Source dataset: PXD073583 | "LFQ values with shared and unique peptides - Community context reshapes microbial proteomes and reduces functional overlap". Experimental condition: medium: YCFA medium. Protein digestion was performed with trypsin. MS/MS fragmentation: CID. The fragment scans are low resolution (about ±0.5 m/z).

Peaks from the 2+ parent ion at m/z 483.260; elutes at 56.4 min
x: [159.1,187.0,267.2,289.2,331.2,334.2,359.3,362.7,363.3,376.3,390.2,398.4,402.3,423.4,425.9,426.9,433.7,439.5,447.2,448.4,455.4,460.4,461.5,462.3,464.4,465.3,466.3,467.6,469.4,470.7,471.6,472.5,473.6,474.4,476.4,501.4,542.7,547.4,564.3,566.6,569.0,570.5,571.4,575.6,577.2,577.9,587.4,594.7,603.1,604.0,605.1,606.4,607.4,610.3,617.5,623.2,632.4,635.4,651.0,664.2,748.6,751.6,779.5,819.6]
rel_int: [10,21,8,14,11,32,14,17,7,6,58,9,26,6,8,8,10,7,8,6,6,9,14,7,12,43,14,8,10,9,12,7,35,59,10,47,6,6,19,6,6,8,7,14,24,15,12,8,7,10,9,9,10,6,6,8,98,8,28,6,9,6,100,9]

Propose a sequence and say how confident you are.
DAFMVALAK
Probability: 99%

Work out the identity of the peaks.
159.1: a2, 187.0: b2, 331.2: y3, 334.2: b3, 390.2: y7++, 402.3: y4, 425.9: y8++, 447.2: b4-H2O, 465.3: b4, 466.3: b4 isotope, 474.4: prec-H2O++, 501.4: y5, 564.3: b5, 617.5: b6-H2O, 632.4: y6, 635.4: b6, 748.6: b7, 779.5: y7, 819.6: b8

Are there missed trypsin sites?
None were missed.

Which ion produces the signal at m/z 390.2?
That's y7++ at m/z 390.2, in other words the last 7 residues (FMVALAK), charge 2+.

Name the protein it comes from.
Spermidine/putrescine transport system permease protein (SAMN02745229_00526, A0A1M5T9C5, Butyrivibrio fibrisolvens), residues 447 to 455.